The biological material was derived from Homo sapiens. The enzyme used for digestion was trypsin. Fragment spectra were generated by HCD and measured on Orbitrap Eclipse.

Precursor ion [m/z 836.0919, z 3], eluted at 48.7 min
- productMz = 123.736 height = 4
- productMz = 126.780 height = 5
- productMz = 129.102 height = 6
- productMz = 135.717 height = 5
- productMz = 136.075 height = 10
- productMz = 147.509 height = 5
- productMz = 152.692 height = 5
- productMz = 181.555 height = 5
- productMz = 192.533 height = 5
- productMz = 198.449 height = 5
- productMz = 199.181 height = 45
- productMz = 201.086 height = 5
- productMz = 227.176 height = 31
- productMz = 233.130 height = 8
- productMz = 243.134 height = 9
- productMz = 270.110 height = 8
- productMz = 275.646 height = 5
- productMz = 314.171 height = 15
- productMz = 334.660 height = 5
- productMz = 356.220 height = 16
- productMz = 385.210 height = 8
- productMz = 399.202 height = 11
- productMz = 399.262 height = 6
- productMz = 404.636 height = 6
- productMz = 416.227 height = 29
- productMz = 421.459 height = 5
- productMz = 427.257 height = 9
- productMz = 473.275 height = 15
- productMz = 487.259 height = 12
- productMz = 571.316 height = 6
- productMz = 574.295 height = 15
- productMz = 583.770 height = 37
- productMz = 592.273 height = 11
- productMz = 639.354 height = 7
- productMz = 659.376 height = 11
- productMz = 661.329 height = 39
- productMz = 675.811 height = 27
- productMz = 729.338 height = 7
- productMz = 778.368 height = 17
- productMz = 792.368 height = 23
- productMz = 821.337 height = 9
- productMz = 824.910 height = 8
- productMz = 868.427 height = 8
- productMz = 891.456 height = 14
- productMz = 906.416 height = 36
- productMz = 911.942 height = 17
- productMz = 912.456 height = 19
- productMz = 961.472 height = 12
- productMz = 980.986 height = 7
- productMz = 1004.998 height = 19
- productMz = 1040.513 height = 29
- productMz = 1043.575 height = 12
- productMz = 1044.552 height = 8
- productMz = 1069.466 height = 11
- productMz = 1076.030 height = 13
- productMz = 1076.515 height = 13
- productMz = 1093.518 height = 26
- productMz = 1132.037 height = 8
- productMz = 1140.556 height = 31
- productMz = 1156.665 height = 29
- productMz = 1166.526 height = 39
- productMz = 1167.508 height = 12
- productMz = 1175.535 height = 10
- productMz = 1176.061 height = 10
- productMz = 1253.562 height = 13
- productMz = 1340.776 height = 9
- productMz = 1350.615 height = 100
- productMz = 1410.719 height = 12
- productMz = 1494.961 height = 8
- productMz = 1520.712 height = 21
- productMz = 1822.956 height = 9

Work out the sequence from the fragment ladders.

The neutral mass is 2505.254 Da for the 3+ precursor at m/z 836.0919.

y ions in order from the C-terminus, measured from water plus a proton (19.018):
y? 416.227: +397.209 = residues left unassigned
y? 487.259: +71.032 = A
y? 574.295: +87.036 = S
y? 661.329: +87.034 = S
y? 792.368: +131.039 = M
y? 906.416: +114.048 = N
y? 1069.466: +163.050 = Y
y? 1166.526: +97.060 = P
y? 1253.562: +87.036 = S
y? 1350.615: +97.053 = P
y? 1520.712: +170.097 = maybe A + V, or G + L/I; order not shown
Beyond the last y ion, up to the whole peptide (MH+): 985.55 = residues left unassigned

Reading the b ions from the N-terminus, with a proton (1.007) as the start:
b2 227.176: +226.169 = a mass that would fit L/I + L/I
b3 356.220: +129.044 = E
b4 427.257: +71.037 = A
b? 1043.575: +616.318 = residues left unassigned
b? 1156.665: +113.090 = L/I

b 427.257 plus y 1520.712 differs from the neutral mass plus two protons by 559.30 = residues left unassigned
b 1043.575 plus y 1520.712 differs from the neutral mass plus two protons by 57.02 = G

Together the steps give [gap 226.169]EA[gap 559.30]GLPSPYNMSSA[gap 397.209], with each open stretch written as its mass. Mass does not tell L from I, so L stands for either.

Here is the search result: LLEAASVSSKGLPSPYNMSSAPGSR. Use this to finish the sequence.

LL weighs 226.168, for the gap of 226.169.
ASVSSK weighs 559.297, for the gap of 559.30.
PGSR weighs 397.207, for the gap of 397.209.
Its calculated mass is 2505.253 Da, and the precursor gives 2505.254.

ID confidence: confident, 99%
Peak labels: 136.08 Imm-Y, 199.18 a2, 201.09 internal-EA, 227.18 b2, 243.13 internal-LE, 314.17 internal-LEA, 356.22 b3, 385.21 internal-LEAA, 399.20 y4-NH3, 399.26 a4, 416.23 y4, 427.26 b4, 487.26 y5, 574.30 y6, 583.77 y11++, 661.33 y7, 675.81 y13++, 792.37 y8, 824.91 y16++, 868.43 y17++, 906.42 y9, 911.94 y18++, 961.47 y19++, 1005.00 y20++, 1040.51 y21++, 1043.58 b11, 1069.47 y10, 1076.03 y22++, 1132.04 y23-NH3++, 1140.56 y23++, 1156.67 b12, 1166.53 y11, 1253.56 y12, 1350.62 y13, 1520.71 y15